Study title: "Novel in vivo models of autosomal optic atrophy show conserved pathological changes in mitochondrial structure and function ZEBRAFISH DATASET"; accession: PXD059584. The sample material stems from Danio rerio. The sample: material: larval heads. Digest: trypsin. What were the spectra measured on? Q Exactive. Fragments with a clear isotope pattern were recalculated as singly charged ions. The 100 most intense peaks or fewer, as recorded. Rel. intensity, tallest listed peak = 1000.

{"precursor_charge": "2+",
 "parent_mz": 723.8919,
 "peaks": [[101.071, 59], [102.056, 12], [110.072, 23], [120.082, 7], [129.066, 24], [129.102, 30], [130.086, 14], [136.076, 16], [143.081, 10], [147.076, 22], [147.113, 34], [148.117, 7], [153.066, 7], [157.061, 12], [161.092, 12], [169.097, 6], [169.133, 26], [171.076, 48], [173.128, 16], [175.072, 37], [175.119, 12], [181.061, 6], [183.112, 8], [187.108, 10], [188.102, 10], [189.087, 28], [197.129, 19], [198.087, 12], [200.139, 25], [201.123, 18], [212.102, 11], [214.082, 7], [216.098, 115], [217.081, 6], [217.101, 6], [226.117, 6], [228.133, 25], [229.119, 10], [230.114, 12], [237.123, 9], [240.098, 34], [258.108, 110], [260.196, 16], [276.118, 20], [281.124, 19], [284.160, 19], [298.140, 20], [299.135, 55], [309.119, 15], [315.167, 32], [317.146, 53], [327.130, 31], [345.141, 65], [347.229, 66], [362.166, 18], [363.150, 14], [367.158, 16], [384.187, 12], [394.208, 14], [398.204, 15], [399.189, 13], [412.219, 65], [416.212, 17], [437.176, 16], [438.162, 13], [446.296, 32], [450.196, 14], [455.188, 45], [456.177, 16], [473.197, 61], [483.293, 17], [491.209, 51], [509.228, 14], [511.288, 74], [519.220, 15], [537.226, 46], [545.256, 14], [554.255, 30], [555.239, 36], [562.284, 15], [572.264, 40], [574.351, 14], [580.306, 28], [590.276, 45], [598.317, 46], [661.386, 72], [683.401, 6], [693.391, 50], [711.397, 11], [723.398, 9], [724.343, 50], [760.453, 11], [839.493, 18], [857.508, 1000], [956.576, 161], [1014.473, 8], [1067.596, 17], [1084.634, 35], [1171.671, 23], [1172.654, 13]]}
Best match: SSTSQVPVSQVSIK - near certain, 99%
Modified residues: none
Matched intensity: 77%
Bond coverage: 12 of 13
Taxon: Danio rerio
Peak annotations:
immonium Q 101.071
y1-H2O 129.102
y1-NH3 130.086
a2 147.076
y1 147.113
y1 M+1 148.117
b2-H2O 157.061
internal ST-CO 161.092
internal VS-H2O 169.097
internal VP-CO 169.133
internal ST-H2O 171.076
internal SI-CO 173.128
b2 175.072
internal SI-H2O 183.112
internal VS 187.108
internal SQ-CO 188.102
internal ST 189.087
internal VP 197.129
internal SQ-H2O 198.087
internal QV-CO 200.139
internal SI 201.123
internal SQ 216.098
internal SQ M+1 217.101
internal QV 228.133
b3-H2O 258.108
y2 260.196
b3 276.118
internal PVS 284.160
internal TSQ-H2O 299.135
internal SQV 315.167
internal TSQ 317.146
b4-H2O 345.141
y3 347.229
b4 363.150
internal SQVP 412.219
internal TSQV 416.212
y4 446.296
b5-H2O 473.197
b5 491.209
internal PVSQV 511.288
a6 562.284
b6-H2O 572.264
y5 574.351
b6 590.276
internal PVSQVS 598.317
y6 661.386
y7 760.453
y8-H2O 839.493
y8 857.508
y9 956.576
y10 1084.634
y11 1171.671